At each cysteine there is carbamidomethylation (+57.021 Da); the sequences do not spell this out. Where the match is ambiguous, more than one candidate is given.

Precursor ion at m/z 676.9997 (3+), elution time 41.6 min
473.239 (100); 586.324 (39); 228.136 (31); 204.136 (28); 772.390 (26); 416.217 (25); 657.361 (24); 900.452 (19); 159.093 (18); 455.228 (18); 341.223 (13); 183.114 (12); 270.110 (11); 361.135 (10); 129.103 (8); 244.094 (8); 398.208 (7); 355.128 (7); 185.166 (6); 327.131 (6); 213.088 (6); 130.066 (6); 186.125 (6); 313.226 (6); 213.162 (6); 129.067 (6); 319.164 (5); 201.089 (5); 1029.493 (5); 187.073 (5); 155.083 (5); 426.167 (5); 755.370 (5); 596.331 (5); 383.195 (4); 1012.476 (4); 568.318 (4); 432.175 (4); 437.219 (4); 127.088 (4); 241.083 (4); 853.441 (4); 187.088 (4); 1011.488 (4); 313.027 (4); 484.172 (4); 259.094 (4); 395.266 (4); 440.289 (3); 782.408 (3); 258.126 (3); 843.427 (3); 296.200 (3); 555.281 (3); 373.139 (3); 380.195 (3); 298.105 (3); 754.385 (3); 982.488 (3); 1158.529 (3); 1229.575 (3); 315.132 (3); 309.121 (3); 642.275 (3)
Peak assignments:
y2 204.136
y3 319.164
y4 416.217
y5 473.239
y6 586.324
y7 657.361
y8 772.390
y9 843.427
y10 900.452
y11 1029.493
y12 1158.529
y13 1229.575
y1-H2O 129.103
y2-H2O 186.125
y4-H2O 398.208
y5-H2O 455.228
y6-H2O 568.318
y8-H2O 754.385
y11-H2O 1011.488
b6-H2O 596.331
b7-H2O 782.408
b8-H2O 853.441
b9-H2O 982.488
int(GP-CO) 127.088
int(GA) 129.067
int(GP) 155.083
int(VL-CO) 185.166
int(EG) 187.073
int(AE) 201.089
int(PD) 213.088
int(VL) 213.162
int(EE-H2O) 241.083
int(GAD) 244.094
int(AW) 258.126
int(EE) 259.094
int(GPD) 270.110
int(GADA) 315.132
int(GPDG) 327.131
int(EGAD) 373.139
int(LGPD) 383.195
Imm-W 159.093
Sequences that fit:
1) AVLVCAWAEEGADALGPDGK | 99%
Modified residues: only the fixed ones
Chemical formula: C88H137N23O30S
Calculated monoisotopic mass: 2027.9622 Da
Error: +7.4 ppm
From protein: Ketohexokinase (KHK, P50053)
Position in protein: 219-238
Protein's organism: Homo sapiens
Precursor neutral mass: 2027.977 Da
Residues the ladder does not order: A1-W7, G19-K20

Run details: Sample: Homo sapiens. Peptide fragmentation: HCD.